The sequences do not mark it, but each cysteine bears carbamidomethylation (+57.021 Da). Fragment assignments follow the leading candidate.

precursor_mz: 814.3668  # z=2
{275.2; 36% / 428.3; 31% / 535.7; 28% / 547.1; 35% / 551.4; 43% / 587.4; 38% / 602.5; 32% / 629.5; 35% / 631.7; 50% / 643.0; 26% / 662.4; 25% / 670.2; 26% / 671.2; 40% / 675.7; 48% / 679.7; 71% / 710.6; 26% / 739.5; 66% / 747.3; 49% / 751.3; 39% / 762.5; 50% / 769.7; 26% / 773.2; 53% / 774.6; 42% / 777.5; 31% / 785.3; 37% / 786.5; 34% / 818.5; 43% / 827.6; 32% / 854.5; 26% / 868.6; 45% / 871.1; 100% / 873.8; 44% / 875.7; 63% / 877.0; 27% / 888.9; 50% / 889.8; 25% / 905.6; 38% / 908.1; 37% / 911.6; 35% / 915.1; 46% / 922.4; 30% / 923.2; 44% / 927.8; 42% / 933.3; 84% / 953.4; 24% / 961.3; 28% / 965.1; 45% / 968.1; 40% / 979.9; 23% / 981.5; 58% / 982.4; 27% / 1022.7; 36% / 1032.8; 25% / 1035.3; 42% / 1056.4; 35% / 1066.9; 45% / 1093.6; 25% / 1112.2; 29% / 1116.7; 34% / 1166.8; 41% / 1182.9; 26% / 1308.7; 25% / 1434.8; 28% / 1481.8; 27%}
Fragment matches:
739.5 y6
868.6 y7
981.5 y8
982.4 y8 isotope
1166.8 y10
1481.8 b12
Best candidate: CWDGKLEYPTCAK
ID confidence: tentative
Alternatives: -
Measured neutral mass: 1626.719 Da

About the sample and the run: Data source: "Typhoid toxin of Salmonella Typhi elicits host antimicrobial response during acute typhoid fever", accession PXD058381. Sample from Homo sapiens. Experimental condition: material: blood plasma, immunodepleted of 14 abundant proteins. Cleavage enzyme: trypsin. Mass spectrometer LTQ Orbitrap Elite, fragmentation CID. Expect fragment mass errors of up to 0.5 m/z.